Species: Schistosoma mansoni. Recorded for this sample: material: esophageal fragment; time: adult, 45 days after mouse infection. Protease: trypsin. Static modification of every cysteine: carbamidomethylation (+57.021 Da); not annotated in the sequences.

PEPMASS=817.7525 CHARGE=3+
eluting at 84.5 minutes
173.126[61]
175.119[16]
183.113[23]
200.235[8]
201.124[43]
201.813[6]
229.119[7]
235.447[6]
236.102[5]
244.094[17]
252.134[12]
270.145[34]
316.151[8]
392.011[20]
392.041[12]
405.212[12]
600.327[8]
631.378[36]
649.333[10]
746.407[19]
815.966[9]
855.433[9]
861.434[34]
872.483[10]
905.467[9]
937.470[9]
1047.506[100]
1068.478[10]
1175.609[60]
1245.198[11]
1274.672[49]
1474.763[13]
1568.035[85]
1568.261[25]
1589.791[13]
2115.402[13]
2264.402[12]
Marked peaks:
* 1047.506 = y8
* 173.126 = a2
* 1175.609 = y9
* 1274.672 = y10
* 201.124 = b2
* 631.378 = y5
* 270.145 = b3-H2O
* 861.434 = y7
* 183.113 = b2-H2O
* 746.407 = y6
* 244.094 = internal DQ
* 175.119 = y1
* 405.212 = y3
* 316.151 = internal SLD
* 229.119 = internal LD
Proposed sequence: LSSLDQFADSLVKWDDLITER (99%)
Precursor error: +1.1 ppm
Bonds covered: 9 of 20
Stretches of unproven order: L1-S2, S3-L11, T19-E20